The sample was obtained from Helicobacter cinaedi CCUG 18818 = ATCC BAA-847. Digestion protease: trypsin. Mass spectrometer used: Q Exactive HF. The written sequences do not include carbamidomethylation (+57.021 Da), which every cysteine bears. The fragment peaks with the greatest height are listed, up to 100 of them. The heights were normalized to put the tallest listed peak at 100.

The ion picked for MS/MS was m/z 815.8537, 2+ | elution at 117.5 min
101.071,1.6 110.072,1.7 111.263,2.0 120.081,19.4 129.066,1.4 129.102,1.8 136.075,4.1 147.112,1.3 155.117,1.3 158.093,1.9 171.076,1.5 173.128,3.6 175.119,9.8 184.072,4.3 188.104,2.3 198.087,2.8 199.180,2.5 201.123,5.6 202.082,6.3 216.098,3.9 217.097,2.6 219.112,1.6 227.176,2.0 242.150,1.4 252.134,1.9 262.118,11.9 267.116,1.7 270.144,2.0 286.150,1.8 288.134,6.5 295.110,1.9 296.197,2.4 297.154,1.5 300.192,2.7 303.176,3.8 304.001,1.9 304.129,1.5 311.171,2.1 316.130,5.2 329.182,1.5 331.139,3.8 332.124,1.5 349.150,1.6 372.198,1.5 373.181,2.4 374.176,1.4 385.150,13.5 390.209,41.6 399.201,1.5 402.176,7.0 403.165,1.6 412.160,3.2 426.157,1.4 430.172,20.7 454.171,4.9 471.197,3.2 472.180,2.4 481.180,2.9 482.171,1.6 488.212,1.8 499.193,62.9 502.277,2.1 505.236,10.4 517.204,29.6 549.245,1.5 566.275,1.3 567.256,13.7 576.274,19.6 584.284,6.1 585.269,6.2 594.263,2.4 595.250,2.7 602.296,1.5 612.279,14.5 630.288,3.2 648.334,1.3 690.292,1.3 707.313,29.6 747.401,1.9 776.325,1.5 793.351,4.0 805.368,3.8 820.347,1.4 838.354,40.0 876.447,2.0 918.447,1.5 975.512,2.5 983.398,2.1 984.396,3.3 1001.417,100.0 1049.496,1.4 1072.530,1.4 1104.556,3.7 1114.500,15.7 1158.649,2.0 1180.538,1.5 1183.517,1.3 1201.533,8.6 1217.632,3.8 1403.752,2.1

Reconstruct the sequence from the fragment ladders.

Neutral mass 1629.693 Da (precursor m/z 815.8537, 2+).

Reading from the C-terminal end, the y series starts at water plus a proton (19.018):
y1 175.119: +156.101 = R
y ion 303.176: +128.057 = perhaps Q, or A + G (order unknown)
y ion 390.209: +87.033 = S
y ion 505.236: +115.027 = D
y ion 576.274: +71.038 = A
y ion 707.313: +131.039 = M
y ion 838.354: +131.041 = M
y ion 1001.417: +163.063 = Y
y ion 1114.500: +113.083 = L/I
y ion 1201.533: +87.033 = S
From the last y ion to the whole peptide (MH+): 429.17 = a stretch of undetermined residues

Start at 1.007 (a proton) and follow the b series from the N-terminus:
b ion 316.130: +315.123 = perhaps E + W (order unknown)
b ion 430.172: +114.042 = N
b ion 517.204: +87.032 = S
b ion 630.288: +113.084 = L/I
b ion 793.351: +163.063 = Y

The steps fix [315.123]NSLYMMADS[128.057]R, where a mass stands for residues that they leave open. Mass does not tell L from I, so L stands for either.

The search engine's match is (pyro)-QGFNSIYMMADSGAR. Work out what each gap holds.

315.123 Da is (pyro)-QGF, whose residues add up to 315.122.
128.057 Da is GA, whose residues add up to 128.059.
Peptide mass: 1629.692 Da (calculated).

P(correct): 99%
Explained peaks:
immonium Q: 101.071
immonium F: 120.081
int(GA): 129.066
immonium Y: 136.075
y1-NH3: 158.093
int(SI-CO): 173.128
y1: 175.119
int(NS-H2O): 184.072
int(SI): 201.123
int(NS): 202.082
int(FN): 262.118
int(YM-CO): 267.116
y3-NH3: 286.150
a3: 288.134
int(YM): 295.110
y3: 303.176
b3: 316.130
int(FNS-H2O): 331.139
int(FNS): 349.150
y4-H2O: 372.198
y4-NH3: 373.181
y4: 390.209
a4: 402.176
b4-H2O: 412.160
b4: 430.172
y5-NH3: 488.212
b5-H2O: 499.193
y5: 505.236
b5: 517.204
y10-NH3 2+: 549.245
y6: 576.274
a6: 602.296
b6-H2O: 612.279
b6: 630.288
y7-NH3: 690.292
y7: 707.313
b7-NH3: 776.325
b7: 793.351
y8-H2O: 820.347
y8: 838.354
y9-H2O: 983.398
y9-NH3: 984.396
y9: 1001.417
y10: 1114.500
y11-H2O: 1183.517
y11: 1201.533
Probably mixed in: NTIAFLQEQGYMMIGMDHFAK, charge 3, m/z 815.72; its peaks: y1 147.112, b2 216.098, b3 329.182, y4 502.277, y7 805.368, y8 918.447, y9 1049.496, y10 1180.538